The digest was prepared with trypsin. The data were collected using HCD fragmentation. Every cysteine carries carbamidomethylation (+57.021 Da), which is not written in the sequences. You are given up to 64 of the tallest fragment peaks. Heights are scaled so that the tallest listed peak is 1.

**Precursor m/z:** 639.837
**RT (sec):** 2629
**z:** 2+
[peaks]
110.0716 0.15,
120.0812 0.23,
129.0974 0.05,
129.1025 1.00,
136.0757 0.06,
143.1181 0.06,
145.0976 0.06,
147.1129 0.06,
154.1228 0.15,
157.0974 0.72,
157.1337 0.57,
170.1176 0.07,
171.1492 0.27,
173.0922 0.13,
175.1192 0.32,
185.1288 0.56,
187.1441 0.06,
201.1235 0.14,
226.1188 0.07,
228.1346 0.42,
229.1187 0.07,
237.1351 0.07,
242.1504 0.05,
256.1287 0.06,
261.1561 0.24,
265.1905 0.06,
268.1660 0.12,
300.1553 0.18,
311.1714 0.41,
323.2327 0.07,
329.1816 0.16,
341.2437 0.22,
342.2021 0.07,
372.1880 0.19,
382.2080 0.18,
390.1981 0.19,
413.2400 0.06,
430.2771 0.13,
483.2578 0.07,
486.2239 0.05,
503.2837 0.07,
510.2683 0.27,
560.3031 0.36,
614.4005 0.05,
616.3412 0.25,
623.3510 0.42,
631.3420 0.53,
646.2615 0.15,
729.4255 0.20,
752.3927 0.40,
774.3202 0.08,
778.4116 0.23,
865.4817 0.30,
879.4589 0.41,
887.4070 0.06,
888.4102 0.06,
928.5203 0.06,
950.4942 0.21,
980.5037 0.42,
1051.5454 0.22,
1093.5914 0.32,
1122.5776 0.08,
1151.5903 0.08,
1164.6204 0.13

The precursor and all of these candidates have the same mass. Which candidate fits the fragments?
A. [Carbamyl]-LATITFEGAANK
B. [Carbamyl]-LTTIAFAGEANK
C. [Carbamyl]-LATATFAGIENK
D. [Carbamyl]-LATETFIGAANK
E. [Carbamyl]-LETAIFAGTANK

The peptide is [Carbamyl]-LATATFAGIENK (C). Matched b and y fragment ions: 8 for A, 4 for B, 14 for C, 8 for D and 4 for E.

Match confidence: 90%
Interpreted peaks: 120.0812: F immonium; 129.1025: a1+; 145.0976: int(AT-CO); 147.1129: y1+; 157.0974: b1+; 173.0922: int(AT); 228.1346: b2+; 242.1504: int(AGI); 261.1561: y2+; 300.1553: int(GIE); 311.1714: b3-H2O+; 329.1816: b3+; 372.1880: y3-H2O+; 382.2080: b4-H2O+; 390.1981: y3+; 483.2578: b5-H2O+; 503.2837: y4+; 560.3031: y5+; 631.3420: y6+; 778.4116: y7+; 879.4589: y8+; 950.4942: y9+; 1051.5454: y10+; 1122.5776: y11+